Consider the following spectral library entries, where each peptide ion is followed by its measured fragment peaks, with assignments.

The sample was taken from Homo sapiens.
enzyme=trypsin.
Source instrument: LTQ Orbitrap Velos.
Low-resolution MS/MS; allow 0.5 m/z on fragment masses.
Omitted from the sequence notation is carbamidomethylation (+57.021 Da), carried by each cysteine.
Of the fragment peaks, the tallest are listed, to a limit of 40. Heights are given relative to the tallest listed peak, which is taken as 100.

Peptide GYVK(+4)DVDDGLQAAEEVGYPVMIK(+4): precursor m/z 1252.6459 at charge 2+
591.30 61 y_5
592.27 20 y_5 13C
781.30 30 b_7
811.39 42 y_7
812.45 17 y_7 13C
896.31 49 b_8
897.39 23 b_8 13C
910.44 24 y_8
1039.45 28 y_9
1066.46 23 b_10
1092.77 21 y_20^2+
1093.40 17
1168.41 37 y_10
1169.46 18 y_10 13C
1194.42 26 b_11
1234.60 38
1235.47 40
1239.51 33 y_11
1240.46 28 y_11 13C
1310.50 38 y_12
1311.60 29 y_12 13C
1438.64 32 y_13
1439.53 22 y_13 13C
1465.50 21 b_14
1466.49 18 b_14 13C
1594.56 24 b_15
1595.48 19 b_15 13C
1608.61 100 y_15
1609.62 93 y_15 13C
1610.66 26
1693.55 38 b_16
1694.58 35 b_16 13C
1723.64 50 y_16
1724.61 52 y_16 13C
1725.62 19
1838.62 31 y_17
1839.77 29 y_17 13C
1913.62 63 b_18
1914.63 60 b_18 13C
1915.68 21
Certainty: almost certain

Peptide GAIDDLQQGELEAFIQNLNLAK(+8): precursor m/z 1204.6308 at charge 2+
680.38 21 y_6
791.43 19 y_7-NH3
808.47 63 y_7
809.50 13 y_7 13C
841.34 14 b_8
921.53 74 y_8
922.54 24 y_8 13C
1027.39 22 b_10
1028.50 14 b_10 13C
1068.60 92 y_9
1069.57 33 y_9 13C
1092.31 24
1122.62 13 y_10-NH3
1139.62 100 y_10
1140.60 72 y_10 13C
1141.56 13
1186.77 19
1187.57 31
1251.63 15 y_11-NH3 or b_12-H2O
1268.65 62 y_11
1269.59 60
1322.49 13 b_13-H2O
1340.51 33 b_13
1341.53 20 b_13 13C
1381.74 59 y_12
1382.71 31 y_12 13C
1487.61 41 b_14
1488.58 23 b_14 13C
1510.77 13 y_13
1567.75 71 y_14
1568.76 43 y_14 13C
1600.67 32 b_15
1601.66 27 b_15 13C
1678.76 19 y_15-NH3
1695.77 31 y_15
1696.77 26 y_15 13C
1728.72 17 b_16
1823.77 14 y_16
1824.82 14
1956.89 13
Certainty: almost certain